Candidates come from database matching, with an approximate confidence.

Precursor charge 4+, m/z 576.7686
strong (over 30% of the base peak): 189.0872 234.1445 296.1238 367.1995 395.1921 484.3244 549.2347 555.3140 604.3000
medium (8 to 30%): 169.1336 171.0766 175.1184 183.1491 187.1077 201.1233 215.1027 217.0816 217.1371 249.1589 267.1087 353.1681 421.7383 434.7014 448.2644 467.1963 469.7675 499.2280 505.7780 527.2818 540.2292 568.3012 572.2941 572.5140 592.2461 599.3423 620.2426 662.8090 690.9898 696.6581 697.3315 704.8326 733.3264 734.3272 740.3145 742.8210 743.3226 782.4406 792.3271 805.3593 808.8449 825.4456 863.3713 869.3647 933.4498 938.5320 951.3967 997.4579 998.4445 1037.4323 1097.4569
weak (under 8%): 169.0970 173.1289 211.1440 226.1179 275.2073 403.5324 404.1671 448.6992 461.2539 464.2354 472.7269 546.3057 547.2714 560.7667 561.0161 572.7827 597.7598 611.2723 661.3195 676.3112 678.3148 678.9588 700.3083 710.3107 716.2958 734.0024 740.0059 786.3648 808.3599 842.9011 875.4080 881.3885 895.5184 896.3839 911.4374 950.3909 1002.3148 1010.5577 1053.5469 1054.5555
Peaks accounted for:
ion	m/z
y2 +SK	234.1445
y4 +TE	464.2354
y5 +M(ox)	611.2723
y6 +E	740.3145
y7 +E	869.3647
y8 +K	997.4579
y8++	499.2280
y10++ +PI	604.3000
y11++ +N	661.3195
y12++ +S	704.8326
y13++ +Y	786.3648
y14++ +L	842.9011
y15++ +H	911.4374
y17+++ +EH	696.6581
b2 +SE	217.0816
b5 +EHH	620.2426
b6 +L	733.3264
b7 +Y	896.3839
b7++	448.6992
b9 +SN	1097.4569
b9++	549.2347
b10++ +P	597.7598
y5-CH4SO	547.2714
y6-CH4SO	676.3112
y7-CH4SO	805.3593
y8-CH4SO	933.4498
y10-CH4SO++	572.2941
b9-H2O++	540.2292
a2	189.0872
a5	592.2461
p-CH4SO++++	560.7667
p-NH3++++	572.5140
EHH internal	404.1671
p-CH4SO++++ 13C	561.0161
Likeliest peptide: SEEHHLYSNPIKEEM(ox)TESK
Estimated confidence: 0.99
Alternative assignments: none
Modified residues: oxidation on M15; Monoisotopic mass: 2303.0376 Da; Precursor mass error: +3.3 ppm; Backbone bonds with an ion: 14 of 18; Taxon: Homo sapiens; Precursor neutral mass: 2303.045 Da

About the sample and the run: The specimen is from Homo sapiens. Sample conditions: strain: LoVo. Digestion was done with trypsin. How were the ions fragmented? By HCD.